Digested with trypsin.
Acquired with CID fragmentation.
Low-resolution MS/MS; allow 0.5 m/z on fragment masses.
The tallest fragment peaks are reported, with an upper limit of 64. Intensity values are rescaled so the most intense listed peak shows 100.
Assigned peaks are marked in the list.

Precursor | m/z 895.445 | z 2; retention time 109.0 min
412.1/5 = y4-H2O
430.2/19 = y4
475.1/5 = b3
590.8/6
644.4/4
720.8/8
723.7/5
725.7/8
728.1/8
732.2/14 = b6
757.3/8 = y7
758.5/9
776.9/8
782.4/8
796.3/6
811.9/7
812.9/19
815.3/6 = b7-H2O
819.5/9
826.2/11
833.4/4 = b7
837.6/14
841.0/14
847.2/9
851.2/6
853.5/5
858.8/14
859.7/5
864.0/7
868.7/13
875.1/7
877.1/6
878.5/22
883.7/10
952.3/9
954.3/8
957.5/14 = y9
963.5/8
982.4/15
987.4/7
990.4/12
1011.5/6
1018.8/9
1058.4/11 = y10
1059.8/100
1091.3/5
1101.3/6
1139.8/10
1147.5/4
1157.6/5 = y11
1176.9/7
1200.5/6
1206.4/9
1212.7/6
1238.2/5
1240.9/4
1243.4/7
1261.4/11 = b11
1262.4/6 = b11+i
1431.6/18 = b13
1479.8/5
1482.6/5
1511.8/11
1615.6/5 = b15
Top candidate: [Acetyl]-MDWSAVTAEDLVAALR
Estimated probability: 99%
Mods: acetylation on the N-terminus | Chemical formula: C78H124N20O26S | Theoretical neutral mass: 1788.8716 Da | Intensity explained: 21% | Bonds covered: 9 of 15 | Order not shown by the fragments: M1-W3, S4-A5, A8-E9, D10-L11, A14-L15